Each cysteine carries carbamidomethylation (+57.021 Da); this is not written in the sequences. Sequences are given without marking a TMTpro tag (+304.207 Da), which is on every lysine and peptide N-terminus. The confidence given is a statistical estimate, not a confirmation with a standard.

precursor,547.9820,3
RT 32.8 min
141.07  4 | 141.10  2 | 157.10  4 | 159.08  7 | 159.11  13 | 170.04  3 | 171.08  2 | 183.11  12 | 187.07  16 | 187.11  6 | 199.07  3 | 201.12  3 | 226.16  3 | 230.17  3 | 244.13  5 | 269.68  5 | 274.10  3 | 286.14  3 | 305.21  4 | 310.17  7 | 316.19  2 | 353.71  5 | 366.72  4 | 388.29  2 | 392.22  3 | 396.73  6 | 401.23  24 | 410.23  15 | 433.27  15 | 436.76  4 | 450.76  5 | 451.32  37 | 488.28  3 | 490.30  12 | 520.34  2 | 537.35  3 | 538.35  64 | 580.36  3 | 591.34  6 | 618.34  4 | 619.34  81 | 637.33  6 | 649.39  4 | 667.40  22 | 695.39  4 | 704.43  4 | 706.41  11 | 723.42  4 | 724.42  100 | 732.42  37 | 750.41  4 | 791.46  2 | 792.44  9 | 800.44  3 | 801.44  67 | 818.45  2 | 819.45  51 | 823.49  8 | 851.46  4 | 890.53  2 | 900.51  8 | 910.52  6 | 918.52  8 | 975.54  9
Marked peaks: 157.10: int. VG, 159.08: int. GE-CO, 159.11: int. SV-CO, 183.11: int. IS-H2O, 187.07: int. GE, 187.11: int. SV, 201.12: int. IS, 226.16: y1(2+), 244.13: int. SVG, 269.68: y2(2+), 274.10: int. GES, 286.14: int. VGE, 305.21: intact tag, 353.71: y4-H2O(2+), 433.27: b1, 451.32: y1, 490.30: b2, 520.34: y2-H2O, 538.35: y2, 591.34: a3, 619.34: b3, 649.39: y3-H2O, 667.40: y3, 704.43: a4, 706.41: y4-H2O, 724.42: y4, 732.42: b4, 791.46: a5, 801.44: b5-H2O, 819.45: b5, 823.49: y5, 890.53: a6, 900.51: b6-H2O, 910.52: y6, 918.52: b6, 975.54: b7
Best candidate: QGEISVGESK
ID confidence: secure, 99%
Close rivals: none found
Modified residues: only the fixed ones | Elemental formula: C58[13C]14H122N14[15N]4O24 | Theoretical neutral mass: 1640.9230 Da | Mass error: +0.7 ppm | Cleavages seen: 9 of 9 | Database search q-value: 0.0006 | Protein match: Neural cell adhesion molecule 1 (Ncam1, P13595) | Position in protein: 28-37 | Protein's organism: Mus musculus | Measured neutral mass: 1640.924 Da

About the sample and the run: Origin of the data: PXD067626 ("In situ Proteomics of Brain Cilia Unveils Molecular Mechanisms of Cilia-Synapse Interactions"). Biological source: Mus musculus. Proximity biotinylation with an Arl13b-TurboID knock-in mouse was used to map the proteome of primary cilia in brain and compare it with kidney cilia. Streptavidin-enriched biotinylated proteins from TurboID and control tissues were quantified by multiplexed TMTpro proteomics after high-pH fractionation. Recorded for this sample: extract: streptavidin-enriched biotinylated proteins; fraction: fraction 4. The digest was prepared with trypsin. Dissociation method: HCD.